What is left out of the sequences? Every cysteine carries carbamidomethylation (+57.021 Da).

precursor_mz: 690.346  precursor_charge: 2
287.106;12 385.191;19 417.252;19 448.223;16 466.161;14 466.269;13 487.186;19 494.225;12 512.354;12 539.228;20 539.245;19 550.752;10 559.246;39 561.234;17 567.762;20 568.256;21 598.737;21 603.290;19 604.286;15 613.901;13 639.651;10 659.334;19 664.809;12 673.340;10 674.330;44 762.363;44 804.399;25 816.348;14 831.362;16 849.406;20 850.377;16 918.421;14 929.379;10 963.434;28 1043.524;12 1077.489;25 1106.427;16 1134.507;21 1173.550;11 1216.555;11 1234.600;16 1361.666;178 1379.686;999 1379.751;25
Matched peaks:
| m/z | ion |
|---|---|
| 417.252 | y4 |
| 448.223 | b3 |
| 539.245 | b8++ |
| 559.246 | b9-NH3++ |
| 567.762 | b9++ |
| 603.290 | y10-H2O++ |
| 762.363 | b5 |
| 804.399 | y7 |
| 849.406 | b6 |
| 963.434 | b7 |
| 1077.489 | b8 |
| 1134.507 | b9 |
| 1216.555 | b10-NH3 |
| 1379.686 | precursor |
Proposed sequence: RYQQWSNNGVK
Assignment confidence: 99%
Alternative assignments: nothing close
Elemental formula: C60H90N20O18
Calculated mass: 1378.6742 Da
Intensity explained: 67%
Bonds covered: 7 of 10
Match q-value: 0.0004
Observed mass: 1378.677 Da

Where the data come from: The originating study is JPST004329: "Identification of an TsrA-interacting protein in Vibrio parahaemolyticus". Experimental condition: organism: Vibrio parahaemolyticus; strain: RIMD2210633. The sample was digested using trypsin.